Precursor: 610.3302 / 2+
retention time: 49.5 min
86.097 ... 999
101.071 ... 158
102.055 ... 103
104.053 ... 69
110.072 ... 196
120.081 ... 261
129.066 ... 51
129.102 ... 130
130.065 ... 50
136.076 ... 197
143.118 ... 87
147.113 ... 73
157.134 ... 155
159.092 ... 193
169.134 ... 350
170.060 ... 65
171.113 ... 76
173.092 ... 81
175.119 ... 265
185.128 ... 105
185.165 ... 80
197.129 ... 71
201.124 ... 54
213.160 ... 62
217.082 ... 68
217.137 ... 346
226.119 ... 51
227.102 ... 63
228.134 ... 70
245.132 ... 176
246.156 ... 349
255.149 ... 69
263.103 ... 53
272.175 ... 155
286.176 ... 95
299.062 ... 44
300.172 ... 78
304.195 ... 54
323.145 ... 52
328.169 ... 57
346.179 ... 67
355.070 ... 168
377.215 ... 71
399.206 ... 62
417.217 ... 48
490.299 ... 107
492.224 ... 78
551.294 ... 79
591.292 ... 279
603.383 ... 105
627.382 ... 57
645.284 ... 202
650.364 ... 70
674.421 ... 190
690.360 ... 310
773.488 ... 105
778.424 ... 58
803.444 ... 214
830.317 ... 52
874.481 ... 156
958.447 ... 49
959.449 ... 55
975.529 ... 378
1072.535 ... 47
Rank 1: LMTALVVMDAR 99%
Mods: none
Elemental formula: C52H94N14O15S2
Error: -0.5 ppm
Intensity explained: 51%
Bond coverage: 8 of 10
Order taken from the database: L1-M2, M8-D9
Fragment matches: imm L/I = 86.097, imm M = 104.053, internal AL-CO = 157.134, internal TA = 173.092, y1 = 175.119, internal AL = 185.128, internal LV-CO = 185.165, internal LV = 213.160, a2 = 217.137, b2 = 245.132, y2 = 246.156, internal TAL = 286.176, b3-H2O = 328.169, b3 = 346.179, b4-H2O = 399.206, b4 = 417.217, y4 = 492.224, y5 = 591.292, y6 = 690.360, y7 = 803.444, y8 = 874.481, y9 = 975.529

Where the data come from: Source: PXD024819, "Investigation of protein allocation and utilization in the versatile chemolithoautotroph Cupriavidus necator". The sample under study is from Cupriavidus necator H16. Sample conditions: strain: H16 (DSM 428); genome: GCA_000009285.2; material: whole cells; setting: chemostat steady state; medium: minimal medium, ammonium limitation (fructose carbon source); dilution rate: 0.20 per hour. The proteins underwent trypsin digestion. For these measurements the instrument was Q Exactive HF and fragmentation was done by HCD.